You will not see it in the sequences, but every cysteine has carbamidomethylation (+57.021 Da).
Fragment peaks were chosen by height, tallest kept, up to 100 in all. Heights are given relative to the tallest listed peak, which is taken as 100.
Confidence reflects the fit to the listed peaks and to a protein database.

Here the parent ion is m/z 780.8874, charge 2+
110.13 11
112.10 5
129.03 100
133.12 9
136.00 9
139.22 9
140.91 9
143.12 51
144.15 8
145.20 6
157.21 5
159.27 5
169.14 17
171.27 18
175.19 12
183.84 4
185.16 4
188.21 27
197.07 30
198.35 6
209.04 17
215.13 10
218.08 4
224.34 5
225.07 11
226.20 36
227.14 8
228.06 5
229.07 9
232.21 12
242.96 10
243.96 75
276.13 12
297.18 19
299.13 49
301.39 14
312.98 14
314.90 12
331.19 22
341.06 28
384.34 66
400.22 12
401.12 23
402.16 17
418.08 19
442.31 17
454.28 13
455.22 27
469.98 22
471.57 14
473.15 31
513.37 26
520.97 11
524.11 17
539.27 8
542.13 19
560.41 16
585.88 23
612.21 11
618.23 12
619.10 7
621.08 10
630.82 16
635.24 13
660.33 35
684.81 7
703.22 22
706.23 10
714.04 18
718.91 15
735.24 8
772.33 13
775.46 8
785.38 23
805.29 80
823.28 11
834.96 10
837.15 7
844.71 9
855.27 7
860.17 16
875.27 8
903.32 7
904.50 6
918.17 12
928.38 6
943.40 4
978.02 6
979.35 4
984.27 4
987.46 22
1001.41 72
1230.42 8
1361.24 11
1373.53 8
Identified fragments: y1 +R at 175.19, y3 +PE at 401.12, y6 +SSM at 706.23, y7 +V at 805.29, y9 +PV at 1001.41, y12 +AAS at 1230.42, b2 +DK at 243.96, b3 +S at 331.19, b4 +A at 402.16, b5 +A at 473.15, b9 at 855.27, b3-H2O at 312.98, b5-H2O at 455.22, b6-H2O at 542.13
Best hit: DKSAASPVVSSMPER
Certainty: firm
Modified residues: none | Theoretical neutral mass: 1559.7614 Da | Precursor mass error: -0.7 ppm | Share of listed intensity explained: 25% | Observed mass: 1559.760 Da

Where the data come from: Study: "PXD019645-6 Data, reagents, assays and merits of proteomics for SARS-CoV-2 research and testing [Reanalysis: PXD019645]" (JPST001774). The protease here was trypsin. MS instrument: Orbitrap Fusion Lumos. Expect fragment mass errors of up to 0.5 m/z.